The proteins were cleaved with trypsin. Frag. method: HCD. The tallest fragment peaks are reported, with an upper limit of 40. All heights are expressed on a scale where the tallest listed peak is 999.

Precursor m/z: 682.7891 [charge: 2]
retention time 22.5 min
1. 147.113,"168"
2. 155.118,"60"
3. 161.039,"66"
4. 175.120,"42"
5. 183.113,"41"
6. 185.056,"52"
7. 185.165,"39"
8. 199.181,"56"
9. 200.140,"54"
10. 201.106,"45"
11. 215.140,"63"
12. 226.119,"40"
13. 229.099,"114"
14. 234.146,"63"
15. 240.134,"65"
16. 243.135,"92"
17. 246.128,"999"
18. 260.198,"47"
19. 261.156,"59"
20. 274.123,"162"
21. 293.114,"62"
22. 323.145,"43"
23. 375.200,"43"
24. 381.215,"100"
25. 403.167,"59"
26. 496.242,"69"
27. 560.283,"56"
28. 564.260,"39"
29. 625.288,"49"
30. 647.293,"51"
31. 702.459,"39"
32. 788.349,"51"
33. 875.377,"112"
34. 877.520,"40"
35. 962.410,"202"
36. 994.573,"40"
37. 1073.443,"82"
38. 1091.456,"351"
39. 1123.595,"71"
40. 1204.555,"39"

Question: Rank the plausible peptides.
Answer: C[+57.0215]IESSYEDFSK (confidence 99%)

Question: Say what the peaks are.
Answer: 147.11 (y1); 215.14 (int IE-CO); 234.15 (y2); 243.14 (int IE); 246.13 (a2); 274.12 (b2); 293.11 (int YE); 381.22 (y3); 403.17 (b3); 496.24 (y4); 625.29 (y5); 788.35 (y6); 875.38 (y7); 962.41 (y8); 1073.44 (y9-H2O); 1091.46 (y9)

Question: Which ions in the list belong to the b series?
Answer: b2 and b3.